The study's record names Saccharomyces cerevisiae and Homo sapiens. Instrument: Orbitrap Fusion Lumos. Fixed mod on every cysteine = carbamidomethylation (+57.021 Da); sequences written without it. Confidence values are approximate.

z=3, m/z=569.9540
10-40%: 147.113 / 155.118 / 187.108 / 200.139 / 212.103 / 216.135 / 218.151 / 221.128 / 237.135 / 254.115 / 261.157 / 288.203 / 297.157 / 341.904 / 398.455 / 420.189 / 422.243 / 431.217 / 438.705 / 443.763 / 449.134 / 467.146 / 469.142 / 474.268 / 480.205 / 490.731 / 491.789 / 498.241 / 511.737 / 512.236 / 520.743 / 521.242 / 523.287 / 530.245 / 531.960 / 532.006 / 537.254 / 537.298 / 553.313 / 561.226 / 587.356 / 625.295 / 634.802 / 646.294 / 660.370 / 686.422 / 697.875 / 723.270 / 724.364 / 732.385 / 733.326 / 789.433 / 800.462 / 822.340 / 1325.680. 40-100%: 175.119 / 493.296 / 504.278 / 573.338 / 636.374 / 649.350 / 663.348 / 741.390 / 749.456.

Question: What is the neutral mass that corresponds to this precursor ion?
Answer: Applying (m/z − 1.00728) × 3 yields 1706.840 Da.

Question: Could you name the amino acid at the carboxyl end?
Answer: Lysine (K).

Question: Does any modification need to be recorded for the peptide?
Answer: Yes. What should be reported: phosphorylation on S4.

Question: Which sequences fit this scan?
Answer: KSPS[Phospho]AGDVHILTGFAK (confidence 95%)

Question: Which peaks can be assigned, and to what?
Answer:
636.374 → y(6)
493.296 → y(9)^2+
749.456 → y(7)
649.350 → y(13)-H3PO4^2+
741.390 → y(15)-H3PO4^2+
537.298 → precursor-H3PO4^3+
523.287 → y(5)
147.113 → y(1)
697.875 → y(14)-H3PO4^2+
625.295 → b(7)-H3PO4
443.763 → y(8)^2+
822.340 → b(8)
724.364 → b(8)-H3PO4
216.135 → b(2)
498.241 → y(14)^3+
723.270 → b(7)
431.217 → b(9)-H3PO4^2+
422.243 → y(4)
218.151 → y(2)
634.802 → b(12)-H2O^2+
200.139 → y(2)-H2O
480.205 → b(9)^2+
732.385 → b(15)-H3PO4^2+